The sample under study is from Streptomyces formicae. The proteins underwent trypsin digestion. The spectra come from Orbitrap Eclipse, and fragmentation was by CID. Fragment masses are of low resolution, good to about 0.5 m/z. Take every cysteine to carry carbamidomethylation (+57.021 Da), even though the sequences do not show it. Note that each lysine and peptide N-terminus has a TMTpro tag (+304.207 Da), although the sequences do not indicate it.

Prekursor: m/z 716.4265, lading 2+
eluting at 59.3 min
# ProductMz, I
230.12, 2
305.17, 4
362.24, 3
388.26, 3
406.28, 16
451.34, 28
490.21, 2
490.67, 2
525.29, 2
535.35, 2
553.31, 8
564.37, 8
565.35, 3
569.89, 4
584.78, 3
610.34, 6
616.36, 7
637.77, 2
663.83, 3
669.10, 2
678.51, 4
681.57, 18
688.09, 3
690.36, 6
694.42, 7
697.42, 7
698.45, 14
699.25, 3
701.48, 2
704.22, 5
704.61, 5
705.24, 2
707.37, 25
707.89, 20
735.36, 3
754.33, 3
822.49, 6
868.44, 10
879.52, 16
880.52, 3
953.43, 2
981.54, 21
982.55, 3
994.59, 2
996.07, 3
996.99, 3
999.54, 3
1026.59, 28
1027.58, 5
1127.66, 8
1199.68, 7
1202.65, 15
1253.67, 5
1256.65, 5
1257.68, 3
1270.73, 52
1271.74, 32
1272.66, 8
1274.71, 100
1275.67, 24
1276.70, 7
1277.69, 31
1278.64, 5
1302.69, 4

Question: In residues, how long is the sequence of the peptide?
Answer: Residue count: 8.

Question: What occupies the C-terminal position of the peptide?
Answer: Lysine (K)

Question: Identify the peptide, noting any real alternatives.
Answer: TFGSGNIK
Posterior probability: 99%

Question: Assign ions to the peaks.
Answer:
451.34 y1
564.37 y2
678.51 y3
822.49 y5
879.52 y6
1026.59 y7
406.28 b1
553.31 b2
610.34 b3
697.42 b4
754.33 b5
868.44 b6
981.54 b7
535.35 b2-H2O
525.29 a2
707.37 parent-H2O^2
565.35 y2 iso1
880.52 y6 iso1
982.55 b7 iso1
1027.58 y7 iso1

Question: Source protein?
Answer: 4-hydroxyphenylpyruvate dioxygenase (KY5_6719, A0A291QJN3), residues 334 to 341.